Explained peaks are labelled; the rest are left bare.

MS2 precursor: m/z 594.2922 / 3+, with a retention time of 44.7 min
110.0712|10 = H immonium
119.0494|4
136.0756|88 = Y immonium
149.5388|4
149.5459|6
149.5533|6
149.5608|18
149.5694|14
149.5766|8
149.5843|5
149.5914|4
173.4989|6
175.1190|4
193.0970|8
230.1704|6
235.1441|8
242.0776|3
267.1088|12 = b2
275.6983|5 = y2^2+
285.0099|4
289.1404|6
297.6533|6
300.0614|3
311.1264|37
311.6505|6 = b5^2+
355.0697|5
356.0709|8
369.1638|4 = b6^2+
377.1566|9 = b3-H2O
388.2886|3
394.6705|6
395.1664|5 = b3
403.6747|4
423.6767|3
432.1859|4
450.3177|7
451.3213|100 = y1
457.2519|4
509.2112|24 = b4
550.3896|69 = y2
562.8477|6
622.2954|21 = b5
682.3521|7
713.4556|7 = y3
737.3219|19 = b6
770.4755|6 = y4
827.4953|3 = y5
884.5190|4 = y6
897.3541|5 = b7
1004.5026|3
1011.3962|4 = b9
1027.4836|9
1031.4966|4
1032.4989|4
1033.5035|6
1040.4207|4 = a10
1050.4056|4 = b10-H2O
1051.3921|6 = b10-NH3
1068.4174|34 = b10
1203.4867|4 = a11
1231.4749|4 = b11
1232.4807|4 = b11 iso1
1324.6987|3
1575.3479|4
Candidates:
1. HEQNIDC[Carbamidomethyl]GGGYVK[TMTpro] (confidence 99%)
Mass error: +0.7 ppm
Share of listed intensity explained: 65%
Protein match: Calreticulin (Calr, P14211)
Taxon: Mus musculus
Precursor neutral mass: 1779.855 Da

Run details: Material from Mus musculus was analysed. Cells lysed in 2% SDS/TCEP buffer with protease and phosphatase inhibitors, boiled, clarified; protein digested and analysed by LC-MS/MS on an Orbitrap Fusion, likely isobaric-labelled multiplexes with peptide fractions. Protein cleavage by trypsin. Spectra from Orbitrap Fusion, fragmentation method HCD.